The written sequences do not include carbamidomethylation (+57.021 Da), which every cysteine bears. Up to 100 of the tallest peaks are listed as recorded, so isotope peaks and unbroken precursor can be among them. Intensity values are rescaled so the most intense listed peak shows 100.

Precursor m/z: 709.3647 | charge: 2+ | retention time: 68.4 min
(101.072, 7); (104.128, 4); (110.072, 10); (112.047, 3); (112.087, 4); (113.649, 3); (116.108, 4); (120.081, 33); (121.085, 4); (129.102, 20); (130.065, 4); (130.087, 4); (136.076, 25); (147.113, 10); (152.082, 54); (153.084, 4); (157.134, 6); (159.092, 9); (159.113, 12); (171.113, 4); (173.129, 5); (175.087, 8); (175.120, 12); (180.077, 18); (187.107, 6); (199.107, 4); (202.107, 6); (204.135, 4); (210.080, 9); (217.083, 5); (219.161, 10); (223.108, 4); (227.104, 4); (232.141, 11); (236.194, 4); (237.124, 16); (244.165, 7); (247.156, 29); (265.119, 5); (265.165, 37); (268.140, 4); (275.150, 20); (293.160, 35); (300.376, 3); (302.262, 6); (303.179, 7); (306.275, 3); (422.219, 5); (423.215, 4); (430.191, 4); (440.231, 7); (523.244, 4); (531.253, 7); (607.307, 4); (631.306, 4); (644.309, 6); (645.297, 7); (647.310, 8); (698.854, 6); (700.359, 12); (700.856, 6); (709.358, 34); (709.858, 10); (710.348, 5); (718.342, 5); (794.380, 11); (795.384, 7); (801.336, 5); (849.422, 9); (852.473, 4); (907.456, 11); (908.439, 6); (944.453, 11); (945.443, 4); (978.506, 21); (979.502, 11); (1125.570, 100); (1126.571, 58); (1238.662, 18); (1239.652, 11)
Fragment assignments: y1+ = 175.120, y2+ = 303.179, y5+ = 647.310, y6+ = 794.380, y7+ = 907.456, y8+ = 978.506, y9+ = 1125.570, y10+ = 1238.662, b1+ = 180.077, b2+ = 293.160, b3+ = 440.231, b2-H2O+ = 275.150, b3-H2O+ = 422.219, a1+ = 152.082, a2+ = 265.165, precursor-H2O++ = 700.359, immonium Q = 101.072, immonium H = 110.072, immonium R-NH3 = 112.087, immonium F = 120.081, immonium F isotope = 121.085, a1+ isotope = 153.084, precursor-H2O++ isotope = 700.856, y6+ isotope = 795.384, y8+ isotope = 979.502, y9+ isotope = 1126.571
Top candidate: (+42.01)-HIFALFNTEQR - more likely than not, 75%

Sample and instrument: Taxon: Mus musculus. Digest: trypsin. Spectra were acquired by HCD fragmentation; the instrument was Q Exactive HF.